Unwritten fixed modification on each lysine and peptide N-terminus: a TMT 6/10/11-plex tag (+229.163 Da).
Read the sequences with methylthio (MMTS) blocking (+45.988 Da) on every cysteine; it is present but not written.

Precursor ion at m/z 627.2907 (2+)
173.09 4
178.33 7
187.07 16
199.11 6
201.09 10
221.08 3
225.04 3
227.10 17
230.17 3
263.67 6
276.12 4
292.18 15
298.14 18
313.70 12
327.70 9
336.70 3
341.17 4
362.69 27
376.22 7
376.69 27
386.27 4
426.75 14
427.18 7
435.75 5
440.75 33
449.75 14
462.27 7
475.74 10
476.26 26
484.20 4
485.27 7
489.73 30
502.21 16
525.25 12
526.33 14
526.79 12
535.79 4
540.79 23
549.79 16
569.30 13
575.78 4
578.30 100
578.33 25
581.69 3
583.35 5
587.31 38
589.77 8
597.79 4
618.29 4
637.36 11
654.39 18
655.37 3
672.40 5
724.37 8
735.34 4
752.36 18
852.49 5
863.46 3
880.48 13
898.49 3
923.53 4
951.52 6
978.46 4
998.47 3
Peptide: RAS[Phospho]GAPEAEG, confident, 99%
Modified residues: phosphorylation on S3 | Elemental formula: C45[13C]4H82N14[15N]O21P | Calculated monoisotopic mass: 1252.5652 Da | Mass error: +1.3 ppm | Share of listed intensity explained: 62% | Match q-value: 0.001 | Protein match: calcium/calmodulin-dependent protein kinase (Camk2b, Q5SVJ0) | Organism: Mus musculus | Measured neutral mass: 1252.567 Da | Order not shown by the fragments: A2-A5, P6-E7
Marked peaks: 578.30: p-H3PO4 2+ | 440.75: b7-H3PO4 2+ | 489.73: b7 2+ | 376.69: b5 2+ | 476.26: b8-H3PO4 2+ | 540.79: b9-H3PO4 2+ | 654.39: b5-H3PO4 | 752.36: b5 | 298.14: APE internal | 227.10: PE internal | 502.21: y5 | 187.07: y2-H2O | 526.33: b3-H3PO4 | 880.48: b7-H3PO4 | 525.25: b8 2+ | 201.09: EA internal | 327.70: b5-H3PO4 2+ | 589.77: b9 2+ | 724.37: a5 | 376.22: b6-H3PO4 2+ | 427.18: PEAE internal | 951.52: b8-H3PO4 | 199.11: PE-CO internal | 583.35: b4-H3PO4 | 484.20: y5-H2O | 386.27: b1 | 173.09: EA-CO internal | 735.34: b5-NH3 | 276.12: y3 | 618.29: p-H2O 2+ | 978.46: b7 | 230.17: whole tag

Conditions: The sample material stems from Mus musculus. Protein digestion was performed with trypsin. Instrument | Orbitrap Fusion Lumos.